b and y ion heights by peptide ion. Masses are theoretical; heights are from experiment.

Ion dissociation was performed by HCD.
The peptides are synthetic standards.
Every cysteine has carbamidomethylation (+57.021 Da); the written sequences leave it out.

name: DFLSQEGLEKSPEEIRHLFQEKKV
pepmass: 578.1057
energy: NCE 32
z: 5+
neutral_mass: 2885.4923
m/z|intensité (%)|attribution
118.086|9.8|y1
246.181|50.4|y2
263.103|100.0|b2
374.276|14.8|y3
376.187|9.8|b3
389.727|2.6|y6²⁺
433.263|5.4|y10³⁺
446.269|1.6|y7²⁺
463.219|1.3|b4
476.277|1.6|y11³⁺
503.319|4.4|y4
514.798|1.2|y8²⁺
551.642|18.9|y13³⁺
580.653|7.5|y14³⁺
592.849|1.0|y9²⁺
623.351|5.0|y15³⁺
631.377|4.5|y5
649.391|11.9|y10²⁺
666.365|5.2|y16³⁺
704.060|3.5|y17³⁺
713.912|7.2|y11²⁺
723.067|28.2|y18³⁺
766.081|38.1|y19³⁺
778.433|9.1|y12²⁺
778.446|9.1|y6
808.768|8.0|y20³⁺
826.960|25.7|y13²⁺
837.778|29.0|y21³⁺
870.476|18.4|y14²⁺
875.473|1.4|y22³⁺
924.496|1.2|y23³⁺
934.523|7.2|y15²⁺
999.044|6.8|y16²⁺
1084.097|3.7|y18²⁺
1148.618|1.4|y19²⁺
//

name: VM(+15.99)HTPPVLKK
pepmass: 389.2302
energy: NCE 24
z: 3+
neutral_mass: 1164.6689
m/z|intensité (%)|attribution
147.113|19.3|y1
192.589|1.7|b3²⁺
194.650|2.5|y3²⁺
243.112|15.8|b4²⁺
247.111|7.6|b2
275.208|17.0|y2
291.639|22.4|b5²⁺
292.710|8.2|y5²⁺
340.165|24.7|b6²⁺
341.237|54.0|y6²⁺
384.170|22.4|b3
388.292|62.8|y3
389.699|3.9|b7²⁺
391.760|8.9|y7²⁺
446.241|1.9|b8²⁺
460.290|42.3|y8²⁺
485.218|49.9|b4
487.360|41.8|y4
510.289|2.5|b9²⁺
533.807|46.9|y9²⁺
582.270|6.3|b5
584.413|100.0|y5
679.323|2.4|b6
681.466|40.7|y6
778.392|6.3|b7
782.513|6.5|y7
891.476|2.7|b8
//

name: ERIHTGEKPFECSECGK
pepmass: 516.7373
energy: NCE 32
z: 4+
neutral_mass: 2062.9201
m/z|intensité (%)|attribution
147.113|63.7|y1
204.134|57.1|y2
268.651|45.9|b4²⁺
286.151|21.5|b2
319.174|16.0|b5²⁺
364.165|100.0|y3
370.639|14.8|y6²⁺
399.235|16.5|b3
412.206|32.1|b7²⁺
442.226|12.3|b11³⁺
476.254|20.7|b8²⁺
493.208|38.9|y4
495.570|6.0|b12³⁺
524.581|9.2|b13³⁺
524.780|7.4|b9²⁺
536.294|58.4|b4
557.221|19.7|y9²⁺
580.240|77.2|y5
598.315|8.9|b10²⁺
621.268|18.4|y10²⁺
714.300|23.1|y12²⁺
740.270|64.7|y6
764.824|16.4|y13²⁺
786.367|11.2|b13²⁺
823.406|20.6|b7
869.313|24.0|y7
1016.381|9.4|y8
//

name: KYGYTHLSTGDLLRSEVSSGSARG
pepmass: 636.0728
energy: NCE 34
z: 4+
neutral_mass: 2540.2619
m/z|intensité (%)|attribution
292.166|2.4|b2
303.178|1.7|y3
375.682|12.8|b6²⁺
432.224|3.3|b7²⁺
447.231|4.2|y5
475.740|3.3|b8²⁺
512.250|1.9|b4
534.263|6.2|y6
603.315|2.0|y12²⁺
612.288|3.2|b11²⁺
613.298|8.4|b5
621.295|9.6|y7
643.664|10.2|y19³⁺
659.857|31.4|y13²⁺
677.347|3.5|y20³⁺
717.371|6.6|y14²⁺
720.363|6.1|y8
745.882|20.5|y15²⁺
750.357|19.4|b6
750.708|13.4|y22³⁺
796.405|31.0|y16²⁺
805.063|22.1|y23³⁺
839.921|100.0|y17²⁺
849.406|3.6|y9
896.463|44.5|y18²⁺
936.438|7.2|y10
964.993|10.5|y19²⁺
1015.517|4.3|y20²⁺
1076.537|2.1|b20²⁺
//

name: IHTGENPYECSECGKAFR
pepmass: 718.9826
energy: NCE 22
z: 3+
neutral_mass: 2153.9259
m/z|intensité (%)|attribution
251.150|28.8|b2
352.198|6.2|b3
393.224|1.6|y3
557.742|3.7|y9²⁺
652.305|1.2|b6
752.321|5.3|y12²⁺
809.343|5.1|y13²⁺
873.864|1.6|y14²⁺
902.375|20.1|y15²⁺
952.899|100.0|y16²⁺
//

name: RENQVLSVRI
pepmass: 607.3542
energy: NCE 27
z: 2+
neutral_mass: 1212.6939
m/z|intensité (%)|attribution
132.102|2.9|y1
286.151|9.4|b2
288.203|3.9|y2
314.164|4.6|b5²⁺
370.706|3.4|b6²⁺
400.194|4.7|b3
414.222|4.1|b7²⁺
474.303|6.7|y4
528.253|5.1|b4
541.807|100.0|b9²⁺
627.321|14.4|b5
686.456|4.1|y6
740.405|21.6|b6
814.515|2.8|y7
827.437|14.8|b7
926.505|16.2|b8
928.557|8.2|y8
//

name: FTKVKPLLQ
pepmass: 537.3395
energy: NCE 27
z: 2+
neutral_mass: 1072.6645
m/z|intensité (%)|attribution
147.076|100.0|y1
249.123|38.2|b2
260.160|34.5|y2
373.245|1.2|y3
377.218|16.0|b3
407.763|3.6|b7²⁺
413.281|94.6|y7²⁺
463.805|55.2|y8²⁺
464.305|63.2|b8²⁺
470.297|47.1|y4
476.287|34.2|b4
598.392|45.0|y5
604.382|14.8|b5
697.461|76.4|y6
701.434|2.0|b6
814.519|23.3|b7
825.556|76.2|y7
926.603|11.8|y8
927.603|89.2|b8
//

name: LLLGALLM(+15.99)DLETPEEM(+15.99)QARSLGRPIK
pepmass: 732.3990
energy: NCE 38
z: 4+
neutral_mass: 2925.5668
m/z|intensité (%)|attribution
147.113|13.0|y1
227.175|93.2|b2
340.259|11.1|b3
357.250|10.8|y3
397.281|3.6|b4
468.318|46.1|b5
543.291|42.1|y14³⁺
563.346|6.3|y10²⁺
576.974|4.0|y15³⁺
581.402|30.3|b6
636.864|9.2|y11²⁺
694.486|11.8|b7
701.385|22.7|y12²⁺
765.906|21.7|y13²⁺
770.488|5.2|y7
814.433|100.0|y14²⁺
857.449|5.1|b23³⁺
864.957|40.4|y15²⁺
929.478|42.1|y16²⁺
956.549|21.7|b9
986.020|9.2|y17²⁺
1043.533|15.2|y18²⁺
//

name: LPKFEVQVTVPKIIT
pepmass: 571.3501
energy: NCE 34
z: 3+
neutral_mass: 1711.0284
m/z|intensité (%)|attribution
120.066|21.3|y1
211.144|6.4|b2
233.150|6.1|y2
286.194|11.3|y5²⁺
308.179|1.1|b5²⁺
335.729|1.0|y6²⁺
339.239|75.3|b3
346.234|3.0|y3
357.713|5.0|b6²⁺
421.742|12.8|b7²⁺
471.276|3.2|b8²⁺
474.329|5.1|y4
486.307|4.2|b4
521.800|2.8|b9²⁺
571.381|100.0|y5
615.350|14.0|b5
670.450|9.3|y6
683.908|4.8|b12²⁺
714.419|21.2|b6
740.450|4.5|b13²⁺
771.497|10.4|y7
796.992|0.4|b14²⁺
799.979|1.1|y14²⁺
842.477|22.2|b7
870.566|5.1|y8
941.545|6.0|b8
998.624|1.1|y9
1042.593|3.9|b9
1141.662|6.6|b10
1366.809|0.4|b12
1373.804|0.3|y12
//

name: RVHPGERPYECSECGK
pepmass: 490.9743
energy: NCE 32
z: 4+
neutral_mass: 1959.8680
m/z|intensité (%)|attribution
147.113|8.4|y1
197.121|14.8|b3²⁺
204.134|7.8|y2
226.122|2.8|b6³⁺
256.177|5.8|b2
364.165|13.4|y3
393.236|69.0|b3
407.876|6.8|b10³⁺
493.208|8.6|y4
523.554|100.0|y13³⁺
546.789|3.4|b9²⁺
580.240|11.6|y5
611.310|6.9|b10²⁺
691.325|4.5|b11²⁺
707.790|6.1|y11²⁺
736.301|39.4|y12²⁺
740.270|8.7|y6
784.827|24.6|y13²⁺
799.362|7.4|b13²⁺
//

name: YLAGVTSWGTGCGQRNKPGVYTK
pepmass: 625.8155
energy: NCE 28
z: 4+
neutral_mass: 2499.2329
m/z|intensité (%)|attribution
147.113|18.4|y1
248.160|6.9|y2
277.155|66.7|b2
284.160|5.4|y5²⁺
332.687|5.0|y6²⁺
348.192|8.8|b3
405.213|8.4|b4
411.224|8.0|y3
603.634|15.1|y16³⁺
632.644|6.1|y17³⁺
664.366|23.3|y6
666.327|17.7|y18³⁺
699.350|8.3|y19³⁺
704.362|10.6|y12²⁺
732.872|22.9|y13²⁺
742.036|20.8|y21³⁺
783.396|25.0|y14²⁺
811.907|100.0|y15²⁺
904.947|56.9|y16²⁺
948.463|52.4|y17²⁺
998.987|46.1|y18²⁺
//

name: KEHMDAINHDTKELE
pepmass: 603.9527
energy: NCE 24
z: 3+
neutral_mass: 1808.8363
m/z|intensité (%)|attribution
148.060|100.0|y1
261.145|34.8|y2
436.211|24.7|y7²⁺
493.233|27.6|y8²⁺
596.264|45.8|b10²⁺
619.330|23.3|y5
646.788|22.9|b11²⁺
734.357|24.8|y6
775.357|31.0|b13²⁺
776.857|58.5|y13²⁺
831.899|42.2|b14²⁺
841.378|27.9|y14²⁺
//